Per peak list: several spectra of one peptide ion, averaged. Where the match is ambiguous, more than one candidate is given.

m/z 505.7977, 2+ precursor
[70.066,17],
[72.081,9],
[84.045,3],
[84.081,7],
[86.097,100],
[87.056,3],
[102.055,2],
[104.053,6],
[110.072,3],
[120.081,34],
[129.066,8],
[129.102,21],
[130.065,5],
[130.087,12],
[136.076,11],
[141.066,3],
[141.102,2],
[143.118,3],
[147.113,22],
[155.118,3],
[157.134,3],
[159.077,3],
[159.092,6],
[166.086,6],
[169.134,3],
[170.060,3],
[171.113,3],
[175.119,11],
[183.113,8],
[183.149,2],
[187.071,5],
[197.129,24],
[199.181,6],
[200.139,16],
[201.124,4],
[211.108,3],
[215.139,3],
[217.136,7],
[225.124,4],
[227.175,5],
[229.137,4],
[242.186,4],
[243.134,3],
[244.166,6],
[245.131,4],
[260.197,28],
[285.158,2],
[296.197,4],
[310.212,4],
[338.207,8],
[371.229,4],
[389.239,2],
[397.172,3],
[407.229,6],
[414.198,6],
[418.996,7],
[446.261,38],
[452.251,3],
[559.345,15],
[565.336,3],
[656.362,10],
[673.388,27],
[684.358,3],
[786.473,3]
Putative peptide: Q[Gln->pyro-Glu]IINIGELK (99%)
PTMs: cyclisation to pyroglutamate on Q1; Elemental formula: C46H79N11O14; Calculated mass: 1009.5808 Da; Matched intensity: 65%; Bond coverage: 7 of 8; Protein's organism: Escherichia coli; Stretches of unproven order: Q1-I2
Peak annotations:
  84.05 a_1
  84.08 immonium K-NH3
  86.10 immonium L/I
  87.06 immonium N
  102.06 immonium E
  129.10 y_1-H2O
  130.09 y_1-NH3
  143.12 int. IG-CO
  147.11 y_1
  159.08 int. GE-CO
  171.11 int. IG
  187.07 int. GE
  197.13 a_2
  199.18 int. II-CO
  215.14 int. EL-CO
  225.12 b_2
  227.18 int. II
  242.19 y_2-H2O
  243.13 int. EL
  260.20 y_2
  285.16 int. NIG
  310.21 a_3
  338.21 b_3
  371.23 y_3-H2O
  389.24 y_3
  414.20 int. NIGE
  446.26 y_4
  452.25 b_4
  559.35 y_5
  565.34 b_5
  656.36 y_6-NH3
  673.39 y_6
  786.47 y_7

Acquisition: The analysed material came from Escherichia coli. The fragmentation method was HCD.